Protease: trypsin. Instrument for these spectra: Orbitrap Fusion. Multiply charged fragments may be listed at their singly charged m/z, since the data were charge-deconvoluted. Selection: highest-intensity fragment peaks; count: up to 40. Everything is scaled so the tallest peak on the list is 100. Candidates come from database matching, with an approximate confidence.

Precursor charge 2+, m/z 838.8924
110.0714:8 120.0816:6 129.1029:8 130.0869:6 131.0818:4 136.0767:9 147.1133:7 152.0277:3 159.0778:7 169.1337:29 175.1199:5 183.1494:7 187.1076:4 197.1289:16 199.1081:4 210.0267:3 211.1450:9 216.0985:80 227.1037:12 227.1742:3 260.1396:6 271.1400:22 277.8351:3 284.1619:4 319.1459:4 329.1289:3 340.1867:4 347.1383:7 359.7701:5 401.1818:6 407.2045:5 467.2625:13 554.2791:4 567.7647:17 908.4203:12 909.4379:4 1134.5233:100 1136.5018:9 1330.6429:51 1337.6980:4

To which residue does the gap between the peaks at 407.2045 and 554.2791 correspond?
For a gap of 147.0746, the match is phenylalanine (F), with residue mass 147.0684.

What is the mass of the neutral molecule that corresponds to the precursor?
Subtract 1.00728 from the m/z and multiply the result by 2: 1675.770 Da.

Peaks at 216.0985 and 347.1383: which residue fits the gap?
The step is 131.0398; methionine (M) has residue mass 131.0405 and matches it.

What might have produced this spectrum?
SAGMPVPEAGPEFMTR
Reliability: 99%

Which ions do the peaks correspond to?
{"1134.5233": "y(10)", "216.0985": "b(3)", "1330.6429": "y(12)", "169.1337": "internal PV-CO", "567.7647": "y(10)(2+)", "197.1289": "internal PV", "227.1037": "internal PE", "908.4203": "y(8)", "159.0778": "b(2)", "347.1383": "b(4)", "120.0816": "imm F", "407.2045": "y(3)", "175.1199": "y(1)", "131.0818": "a(2)", "554.2791": "y(4)", "319.1459": "a(4)", "199.1081": "internal PE-CO", "329.1289": "b(4)-H2O"}